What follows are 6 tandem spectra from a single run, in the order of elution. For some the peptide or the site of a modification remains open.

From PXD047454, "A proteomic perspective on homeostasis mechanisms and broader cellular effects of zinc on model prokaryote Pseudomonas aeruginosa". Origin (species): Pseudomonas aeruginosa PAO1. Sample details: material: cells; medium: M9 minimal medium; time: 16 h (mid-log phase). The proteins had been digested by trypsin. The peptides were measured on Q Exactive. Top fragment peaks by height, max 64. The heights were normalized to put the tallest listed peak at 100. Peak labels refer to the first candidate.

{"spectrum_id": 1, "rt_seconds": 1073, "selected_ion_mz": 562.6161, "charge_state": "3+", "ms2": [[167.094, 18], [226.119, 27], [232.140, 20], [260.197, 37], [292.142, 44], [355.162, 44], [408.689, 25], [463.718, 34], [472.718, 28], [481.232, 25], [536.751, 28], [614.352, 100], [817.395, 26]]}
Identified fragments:
y5	614.352
internal-PQE	355.162
internal-H(+57.02)P	292.142
y2	260.197
b9-H2O++	463.718
b9++	472.718
b10++	536.751
internal-QP	226.119
b8++	408.689
Assignment: GASH(+57.02)PHTAQQPQELK (20%); or GASHPH(+57.02)TAQQPQELK (20%)

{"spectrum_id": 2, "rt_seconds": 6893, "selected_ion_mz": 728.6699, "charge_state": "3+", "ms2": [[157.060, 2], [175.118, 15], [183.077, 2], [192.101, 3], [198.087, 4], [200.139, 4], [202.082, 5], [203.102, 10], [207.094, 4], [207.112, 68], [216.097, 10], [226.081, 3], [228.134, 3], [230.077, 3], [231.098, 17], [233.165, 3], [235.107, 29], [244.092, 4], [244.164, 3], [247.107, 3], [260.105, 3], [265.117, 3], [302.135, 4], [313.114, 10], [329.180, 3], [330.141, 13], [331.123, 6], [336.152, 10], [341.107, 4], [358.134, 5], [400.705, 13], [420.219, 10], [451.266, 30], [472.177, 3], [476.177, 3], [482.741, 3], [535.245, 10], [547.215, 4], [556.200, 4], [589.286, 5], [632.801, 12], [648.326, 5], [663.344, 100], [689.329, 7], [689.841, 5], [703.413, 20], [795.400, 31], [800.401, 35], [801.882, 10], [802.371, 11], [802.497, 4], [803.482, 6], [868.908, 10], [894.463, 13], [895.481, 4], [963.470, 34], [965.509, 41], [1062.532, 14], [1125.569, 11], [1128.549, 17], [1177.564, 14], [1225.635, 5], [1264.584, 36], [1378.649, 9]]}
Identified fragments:
y5	663.344
a2	207.112
y10	1264.584
y6	800.401
y7	963.470
y3	451.266
b2	235.107
y1	175.118
y9	1177.564
y8	1062.532
y6++	400.705
y10++	632.801
b3	336.152
internal-TN	216.097
y13-NH3++	801.882
internal-TND-H2O	313.114
internal-TND	331.123
y9++	589.286
internal-NDQ	358.134
internal-ND-CO	202.082
internal-DQ	244.092
b5-H2O	547.215
internal-TN-H2O	198.087
internal-NL-CO	200.139
internal-SDV	302.135
internal-NDQN	472.177
internal-NL	228.134
internal-YT-H2O	247.107
internal-ND	230.077
internal-YT	265.117
Assignment: AYTNDQNLSDVYHPDLYR (99%)

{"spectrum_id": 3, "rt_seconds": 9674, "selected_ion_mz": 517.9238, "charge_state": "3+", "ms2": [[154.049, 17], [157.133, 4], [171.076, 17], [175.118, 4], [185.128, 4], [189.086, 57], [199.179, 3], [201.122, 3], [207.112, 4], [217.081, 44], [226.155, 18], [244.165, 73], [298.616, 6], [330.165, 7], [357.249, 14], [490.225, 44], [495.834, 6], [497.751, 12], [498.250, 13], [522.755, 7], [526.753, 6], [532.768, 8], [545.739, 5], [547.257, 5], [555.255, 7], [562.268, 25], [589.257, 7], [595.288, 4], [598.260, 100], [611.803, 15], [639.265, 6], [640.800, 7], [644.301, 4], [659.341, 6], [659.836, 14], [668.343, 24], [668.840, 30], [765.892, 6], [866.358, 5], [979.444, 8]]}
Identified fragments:
y2	244.165
a2	189.086
b2	217.081
y13++ isotope	668.840
y13++	668.343
y2-H2O	226.155
y12++	611.803
y3	357.249
y13-NH3++	659.836
y10++ isotope	498.250
y10++	497.751
b3	330.165
y11++	555.255
y13-H2O++	659.341
internal-AI	185.128
internal-AI-CO	157.133
Assignment: SELIDAIAASADIPK with a calcium ion in place of two protons (+37.947 Da) (unlocalised) (40%)

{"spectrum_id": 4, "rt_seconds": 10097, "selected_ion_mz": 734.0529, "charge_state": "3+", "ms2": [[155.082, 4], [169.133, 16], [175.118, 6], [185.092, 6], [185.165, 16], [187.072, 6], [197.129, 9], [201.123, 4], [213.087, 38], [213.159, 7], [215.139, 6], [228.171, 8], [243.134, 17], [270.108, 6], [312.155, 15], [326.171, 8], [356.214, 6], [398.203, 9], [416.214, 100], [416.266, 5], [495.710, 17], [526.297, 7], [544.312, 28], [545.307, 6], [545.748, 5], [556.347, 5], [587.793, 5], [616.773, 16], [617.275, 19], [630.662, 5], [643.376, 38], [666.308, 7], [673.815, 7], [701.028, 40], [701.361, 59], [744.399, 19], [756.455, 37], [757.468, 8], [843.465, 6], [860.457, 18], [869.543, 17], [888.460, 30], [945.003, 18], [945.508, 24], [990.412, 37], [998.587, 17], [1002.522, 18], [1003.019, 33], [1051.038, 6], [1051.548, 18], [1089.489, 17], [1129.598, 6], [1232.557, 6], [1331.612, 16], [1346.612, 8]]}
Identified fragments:
y4	416.214
y20+++ isotope	701.361
y20+++	701.028
internal-PD	213.087
y6	643.376
y7	756.455
b10	990.412
y19++ isotope	1003.019
y17++	888.460
y5	544.312
y18++ isotope	945.508
y19++	1002.522
y18++	945.003
internal-IE	243.134
y8	869.543
y9	998.587
b11	1089.489
a2	169.133
internal-VI-CO	185.165
b13	1331.612
b3	312.155
b2	197.129
y4-H2O	398.203
internal-PDI	326.171
internal-VK	228.171
y5-H2O	526.297
internal-VI	213.159
y20++	1051.038
internal-IE-CO	215.139
internal-GE	187.072
internal-PD-CO	185.092
internal-PGD	270.108
y10++	556.347
internal-PG	155.082
Assignment: VPDIGNGEGEVIELLVKPGDK plus a sodium ion in place of a proton (+21.982 Da), site not determined (90%)

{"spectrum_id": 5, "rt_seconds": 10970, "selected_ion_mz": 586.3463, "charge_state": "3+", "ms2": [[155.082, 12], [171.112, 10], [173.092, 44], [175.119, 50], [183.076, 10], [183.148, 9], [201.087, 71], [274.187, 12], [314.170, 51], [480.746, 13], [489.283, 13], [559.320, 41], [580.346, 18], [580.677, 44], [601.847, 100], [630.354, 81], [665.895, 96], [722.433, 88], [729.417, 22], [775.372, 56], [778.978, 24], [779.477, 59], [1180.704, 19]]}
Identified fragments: none
Assignment: no confident match

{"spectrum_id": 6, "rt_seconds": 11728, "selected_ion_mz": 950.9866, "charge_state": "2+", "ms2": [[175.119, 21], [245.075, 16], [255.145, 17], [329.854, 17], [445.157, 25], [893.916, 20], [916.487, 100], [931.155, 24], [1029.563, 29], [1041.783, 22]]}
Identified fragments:
y8	916.487
y9	1029.563
b4	445.157
y1	175.119
y2-NH3	255.145
b2	245.075
Assignment: DEEALEALLPFSEIAPR via the M+1 peak (90%)